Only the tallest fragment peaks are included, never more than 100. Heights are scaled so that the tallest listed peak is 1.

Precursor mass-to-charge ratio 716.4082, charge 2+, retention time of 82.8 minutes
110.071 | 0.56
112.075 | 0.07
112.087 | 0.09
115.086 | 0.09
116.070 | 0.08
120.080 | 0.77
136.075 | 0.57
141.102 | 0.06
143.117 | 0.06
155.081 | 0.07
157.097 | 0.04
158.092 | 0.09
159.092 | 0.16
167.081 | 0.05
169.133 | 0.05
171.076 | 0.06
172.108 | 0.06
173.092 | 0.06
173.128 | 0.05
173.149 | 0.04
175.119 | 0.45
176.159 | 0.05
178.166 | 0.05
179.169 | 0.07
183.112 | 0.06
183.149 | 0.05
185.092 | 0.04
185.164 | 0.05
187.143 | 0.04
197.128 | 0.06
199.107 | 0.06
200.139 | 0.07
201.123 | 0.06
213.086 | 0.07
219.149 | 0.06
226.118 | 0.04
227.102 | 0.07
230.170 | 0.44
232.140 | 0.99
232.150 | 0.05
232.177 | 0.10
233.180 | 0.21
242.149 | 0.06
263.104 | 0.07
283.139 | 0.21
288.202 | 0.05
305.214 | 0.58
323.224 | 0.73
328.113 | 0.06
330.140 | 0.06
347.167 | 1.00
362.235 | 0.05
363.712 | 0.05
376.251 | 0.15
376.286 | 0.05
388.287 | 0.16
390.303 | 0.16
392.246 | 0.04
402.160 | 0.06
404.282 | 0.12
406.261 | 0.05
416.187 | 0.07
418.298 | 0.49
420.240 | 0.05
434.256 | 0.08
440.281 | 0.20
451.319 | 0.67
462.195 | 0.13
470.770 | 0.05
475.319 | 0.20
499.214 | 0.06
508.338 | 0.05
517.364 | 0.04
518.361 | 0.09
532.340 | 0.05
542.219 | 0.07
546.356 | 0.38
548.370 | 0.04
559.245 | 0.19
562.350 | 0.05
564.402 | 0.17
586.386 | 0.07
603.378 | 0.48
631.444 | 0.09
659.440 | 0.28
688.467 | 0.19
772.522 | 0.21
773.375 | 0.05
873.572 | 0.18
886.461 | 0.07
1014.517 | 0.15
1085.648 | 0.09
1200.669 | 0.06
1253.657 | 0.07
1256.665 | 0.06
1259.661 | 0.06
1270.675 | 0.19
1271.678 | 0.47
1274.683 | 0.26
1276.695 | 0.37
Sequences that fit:
- [TMTpro]-LGAILTPN[Deamidated]DGR: 99%
Mods: a TMTpro tag on the N-terminus and deamidation on N8; Molecular formula: C56[13C]7H107N15[15N]2O20; Source protein: Integrin beta-2 (ITGB2, P05107); Protein's organism: Homo sapiens
Fragment assignments: 175.119 y_1+; 232.140 y_2+; 347.167 y_3+; 462.195 y_4+; 559.245 y_5+; 773.375 y_7+; 886.461 y_8+; 1014.517 y_10+; 418.298 b_1+; 475.319 b_2+; 546.356 b_3+; 659.440 b_4+; 772.522 b_5+; 873.572 b_6+; 1085.648 b_8+; 1200.669 b_9+; 158.092 y_1-NH3+; 330.140 y_3-NH3+; 542.219 y_5-NH3+; 390.303 a_1+; 518.361 a_3+; 631.444 a_4+; 242.149 internal GAI; 328.113 internal PN[Deamidated]D; 112.087 immonium R-NH3; 305.214 cleaved tag

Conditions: The origin of the sample is Homo sapiens. Proteolysis: trypsin. Spectra from Orbitrap Exploris 480, fragmentation method HCD.